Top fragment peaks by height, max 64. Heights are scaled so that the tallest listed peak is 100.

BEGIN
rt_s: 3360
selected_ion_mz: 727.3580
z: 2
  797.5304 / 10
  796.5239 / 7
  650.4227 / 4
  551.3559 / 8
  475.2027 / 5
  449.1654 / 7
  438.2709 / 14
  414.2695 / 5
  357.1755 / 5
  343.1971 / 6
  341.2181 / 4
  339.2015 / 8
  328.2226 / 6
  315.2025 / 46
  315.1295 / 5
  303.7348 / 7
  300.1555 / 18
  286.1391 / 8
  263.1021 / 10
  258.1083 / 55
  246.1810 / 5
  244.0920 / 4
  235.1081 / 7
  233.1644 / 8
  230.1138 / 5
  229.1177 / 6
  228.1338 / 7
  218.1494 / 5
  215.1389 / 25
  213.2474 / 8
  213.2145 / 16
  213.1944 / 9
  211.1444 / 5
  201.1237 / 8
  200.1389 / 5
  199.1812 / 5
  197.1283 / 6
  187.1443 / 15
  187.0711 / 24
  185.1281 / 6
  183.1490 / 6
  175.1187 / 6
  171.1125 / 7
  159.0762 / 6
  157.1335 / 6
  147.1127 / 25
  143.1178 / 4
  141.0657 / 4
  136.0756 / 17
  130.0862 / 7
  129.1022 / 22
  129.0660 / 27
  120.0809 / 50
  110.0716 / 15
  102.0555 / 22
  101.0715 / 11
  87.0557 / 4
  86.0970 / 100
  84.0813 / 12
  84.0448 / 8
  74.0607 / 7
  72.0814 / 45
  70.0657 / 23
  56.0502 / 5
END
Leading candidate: ADFDVM(+15.99)MLTVPAK (0.65); alternatively ADFDVMM(+15.99)LTVPAK (0.35)
Protein's organism: Fructobacillus tropaeoli
What each peak is, taking the likeliest candidate:
70.0657  imm. P
72.0814  imm. V
74.0607  imm. T
84.0813  imm. K-NH3
86.0970  imm. L/I
120.0809  imm. F
129.1022  y1-H2O
130.0862  y1-NH3
147.1127  y1
159.0762  a2
187.0711  b2
187.1443  internal LT-CO
197.1283  internal VP
200.1389  y2-H2O
201.1237  y2-NH3
215.1389  internal LT
218.1494  y2
235.1081  internal DF-CO
263.1021  internal DF
315.2025  y3
414.2695  y4
449.1654  b4

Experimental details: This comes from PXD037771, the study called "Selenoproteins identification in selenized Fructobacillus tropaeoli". Source organism: Fructobacillus tropaeoli. Recorded for this sample: strain: CRL 2034; material: cell-free extract; medium: MRSf; time: 24 h growth; extract: size-exclusion chromatography selenium peak fraction, trypsin digest. Protease: trypsin. Spectra were recorded on Q Exactive HF using HCD fragmentation.